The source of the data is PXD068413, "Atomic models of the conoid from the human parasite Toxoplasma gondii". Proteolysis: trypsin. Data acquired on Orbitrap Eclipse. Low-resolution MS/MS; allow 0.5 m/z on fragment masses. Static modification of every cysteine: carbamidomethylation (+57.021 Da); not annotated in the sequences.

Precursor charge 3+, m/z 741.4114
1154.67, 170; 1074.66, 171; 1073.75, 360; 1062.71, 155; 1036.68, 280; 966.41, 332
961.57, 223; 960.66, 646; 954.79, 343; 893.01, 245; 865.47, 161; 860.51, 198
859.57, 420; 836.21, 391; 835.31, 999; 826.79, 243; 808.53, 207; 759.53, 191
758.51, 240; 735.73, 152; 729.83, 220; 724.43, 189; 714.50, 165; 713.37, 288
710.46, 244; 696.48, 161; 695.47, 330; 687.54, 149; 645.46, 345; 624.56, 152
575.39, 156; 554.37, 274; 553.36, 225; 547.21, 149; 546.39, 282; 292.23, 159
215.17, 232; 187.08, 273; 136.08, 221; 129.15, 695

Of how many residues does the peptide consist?
The peptide is 19 residues long.

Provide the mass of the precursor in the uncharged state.
The value is 2221.212 Da, the product of (m/z − 1.00728) and 3.

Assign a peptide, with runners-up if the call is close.
YKFDPLTGNLLTTLVENKR
Estimated probability: 99%
Also possible: none close

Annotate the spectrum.
| m/z | ion |
|---|---|
| 546.39 | y4 |
| 645.46 | y5 +V |
| 758.51 | y6 +L |
| 859.57 | y7 +T |
| 960.66 | y8 +T |
| 1073.75 | y9 +L |
| 729.83 | y13++ |
| 835.31 | y15++ +PL |
| 966.41 | y17++ +FD |
| 687.54 | y18+++ +K |
| 292.23 | b2 +YK |
| 554.37 | b4 +FD |
| 865.47 | b7 +PLT |
| 1036.68 | b9 +GN |
| 575.39 | b10++ +L |
| 735.73 | p-H2O+++ |
| 136.08 | imm Y |
| 860.51 | y7 iso1 |
| 961.57 | y8 iso1 |
| 1074.66 | y9 iso1 |